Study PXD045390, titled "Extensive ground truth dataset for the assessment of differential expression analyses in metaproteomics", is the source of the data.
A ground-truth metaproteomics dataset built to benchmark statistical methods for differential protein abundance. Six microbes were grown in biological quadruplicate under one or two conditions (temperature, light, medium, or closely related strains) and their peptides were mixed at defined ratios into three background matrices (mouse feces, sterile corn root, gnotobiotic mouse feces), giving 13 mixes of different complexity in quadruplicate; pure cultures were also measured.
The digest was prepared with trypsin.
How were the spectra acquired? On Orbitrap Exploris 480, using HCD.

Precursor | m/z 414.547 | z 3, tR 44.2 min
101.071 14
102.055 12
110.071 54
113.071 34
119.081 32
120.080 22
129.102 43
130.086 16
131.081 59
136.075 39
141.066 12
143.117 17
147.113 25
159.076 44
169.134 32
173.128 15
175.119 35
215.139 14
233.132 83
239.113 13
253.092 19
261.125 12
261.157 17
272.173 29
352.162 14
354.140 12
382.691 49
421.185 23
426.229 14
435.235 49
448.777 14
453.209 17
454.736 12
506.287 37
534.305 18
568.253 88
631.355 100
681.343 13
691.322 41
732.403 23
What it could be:
* GTVDHTPVYPR, probability 99%
Chemical formula: C55H84N16O17 | Monoisotopic mass: 1240.6200 Da | Backbone bonds with an ion: 7 of 10 | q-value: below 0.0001 | Precursor neutral mass: 1240.619 Da
Labelled peaks: y1 = 175.12, y2 = 272.17, y3 = 435.24, y4 = 534.31, y5 = 631.36, y6 = 732.40, b2 = 159.08, y7-H2O^2 = 426.23, b2-H2O = 141.07, a2 = 131.08, internal VDH = 352.16, internal DHT = 354.14, internal TVDH = 453.21, imm H = 110.07, imm Y = 136.08